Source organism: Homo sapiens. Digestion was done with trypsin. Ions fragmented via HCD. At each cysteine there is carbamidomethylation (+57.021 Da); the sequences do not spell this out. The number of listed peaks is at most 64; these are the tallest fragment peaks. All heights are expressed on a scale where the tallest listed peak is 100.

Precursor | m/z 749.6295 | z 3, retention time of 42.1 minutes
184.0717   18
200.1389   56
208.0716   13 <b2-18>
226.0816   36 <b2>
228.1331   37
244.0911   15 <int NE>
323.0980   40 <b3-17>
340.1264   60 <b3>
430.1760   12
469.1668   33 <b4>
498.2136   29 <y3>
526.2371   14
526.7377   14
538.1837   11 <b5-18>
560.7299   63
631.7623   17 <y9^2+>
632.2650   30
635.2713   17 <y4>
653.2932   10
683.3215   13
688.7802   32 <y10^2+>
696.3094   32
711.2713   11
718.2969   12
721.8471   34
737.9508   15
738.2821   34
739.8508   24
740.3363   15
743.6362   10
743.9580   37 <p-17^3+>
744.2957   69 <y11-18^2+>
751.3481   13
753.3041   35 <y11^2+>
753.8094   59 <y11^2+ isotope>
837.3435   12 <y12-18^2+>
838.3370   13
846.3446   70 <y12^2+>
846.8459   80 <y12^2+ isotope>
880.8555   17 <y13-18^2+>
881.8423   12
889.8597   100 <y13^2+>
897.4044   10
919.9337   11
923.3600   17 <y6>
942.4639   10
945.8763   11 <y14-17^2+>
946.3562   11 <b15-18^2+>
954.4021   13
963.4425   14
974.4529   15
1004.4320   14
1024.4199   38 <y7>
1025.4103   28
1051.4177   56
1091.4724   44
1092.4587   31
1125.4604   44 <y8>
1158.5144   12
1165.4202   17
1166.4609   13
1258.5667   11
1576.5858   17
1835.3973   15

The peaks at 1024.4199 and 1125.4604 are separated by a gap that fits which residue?
The step is 101.0405; threonine (T) has residue mass 101.0477 and matches it.

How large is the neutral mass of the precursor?
The value is 2245.867 Da, the product of (m/z − 1.00728) and 3.

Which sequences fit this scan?
(pyro)-QNNESWENHTTCQHCYR
Certainty: 0.99

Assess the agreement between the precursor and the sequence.
The m/z should be 749.6291 in theory, so the error is +0.6 ppm.